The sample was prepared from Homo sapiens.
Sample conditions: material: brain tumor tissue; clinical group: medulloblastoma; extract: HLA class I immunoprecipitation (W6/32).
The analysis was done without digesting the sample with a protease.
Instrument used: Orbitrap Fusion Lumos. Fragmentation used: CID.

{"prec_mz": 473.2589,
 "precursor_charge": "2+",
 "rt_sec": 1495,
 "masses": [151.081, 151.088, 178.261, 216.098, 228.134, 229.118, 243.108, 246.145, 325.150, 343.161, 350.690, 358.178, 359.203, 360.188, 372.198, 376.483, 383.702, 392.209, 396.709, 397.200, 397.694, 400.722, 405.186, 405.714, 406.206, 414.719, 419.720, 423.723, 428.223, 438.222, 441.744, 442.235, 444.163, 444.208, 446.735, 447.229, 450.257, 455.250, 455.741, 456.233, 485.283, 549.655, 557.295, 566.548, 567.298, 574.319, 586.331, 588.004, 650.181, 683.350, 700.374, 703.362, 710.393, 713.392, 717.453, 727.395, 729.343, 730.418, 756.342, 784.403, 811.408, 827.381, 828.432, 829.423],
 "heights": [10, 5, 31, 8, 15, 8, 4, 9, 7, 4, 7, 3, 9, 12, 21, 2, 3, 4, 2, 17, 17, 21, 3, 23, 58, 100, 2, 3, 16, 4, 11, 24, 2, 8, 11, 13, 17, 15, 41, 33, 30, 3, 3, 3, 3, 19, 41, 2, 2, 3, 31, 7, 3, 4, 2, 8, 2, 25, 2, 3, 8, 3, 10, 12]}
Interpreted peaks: 246.145 [y2]; 360.188 [y3]; 574.319 [y5]; 730.418 [y6]; 216.098 [b2]; 372.198 [b3]; 485.283 [b4]; 586.331 [b5]; 700.374 [b6]; 350.690 [b6(2+)]; 828.432 [b7]; 414.719 [b7(2+)]; 228.134 [y2-H2O]; 229.118 [y2-NH3]; 343.161 [y3-NH3]; 444.208 [y4-NH3]; 557.295 [y5-NH3]; 713.392 [y6-NH3]; 683.350 [b6-NH3]; 811.408 [b7-NH3]; 405.714 [b7-H2O(2+)]; 406.206 [b7-NH3(2+)]; 243.108 [NQ internal]
Interpretation: SQRITNQV - firm, 99%
Formula: C38H68N14O14
Calculated mass: 944.5039 Da
Precursor error: -0.7 ppm
Matched intensity: 54%
Bond coverage: 6 of 7
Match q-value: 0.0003
Protein match: 26S proteasome non-ATPase regulatory subunit 7 (PSMD7, P51665)
Position in protein: 188-195
Organism: Homo sapiens
Measured neutral mass: 944.503 Da
Residues whose order the peaks leave open: S1-Q2